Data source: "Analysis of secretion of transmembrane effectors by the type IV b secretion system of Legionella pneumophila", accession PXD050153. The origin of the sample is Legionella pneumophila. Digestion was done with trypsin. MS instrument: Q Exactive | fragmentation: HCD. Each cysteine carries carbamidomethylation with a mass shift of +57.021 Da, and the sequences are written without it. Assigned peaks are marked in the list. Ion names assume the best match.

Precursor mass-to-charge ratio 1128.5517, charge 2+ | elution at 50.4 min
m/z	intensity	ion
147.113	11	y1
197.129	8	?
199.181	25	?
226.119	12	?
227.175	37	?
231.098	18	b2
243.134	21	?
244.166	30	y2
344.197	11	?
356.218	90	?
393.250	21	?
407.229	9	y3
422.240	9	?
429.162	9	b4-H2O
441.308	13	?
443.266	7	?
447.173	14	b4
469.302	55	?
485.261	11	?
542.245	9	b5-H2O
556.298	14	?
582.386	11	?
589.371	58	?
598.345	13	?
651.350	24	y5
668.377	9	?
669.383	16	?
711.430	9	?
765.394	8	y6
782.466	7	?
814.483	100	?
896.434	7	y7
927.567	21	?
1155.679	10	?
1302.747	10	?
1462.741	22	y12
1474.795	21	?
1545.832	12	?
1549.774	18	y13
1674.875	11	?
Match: TETDLFSPVEQIMNPFYPK
Probability: 0.99
Modifications: none | Molecular formula: C104H154N22O32S | Calculated mass: 2255.0820 Da | Mass error: +3.0 ppm | Share of listed intensity explained: 22% | Observed mass: 2255.089 Da
Likely co-fragmented peptide: IIELIEAGDFDLLPQPVFVK (2+, m/z 1128.63): b2 227.175, b3 356.218, y3 393.250, b4 469.302, b5 582.386, y5 589.371, b6 711.430, b7 782.466, y7 814.483, y8 927.567, y10 1155.679, y11 1302.747, y13 1474.795, y14 1545.832, y15 1674.875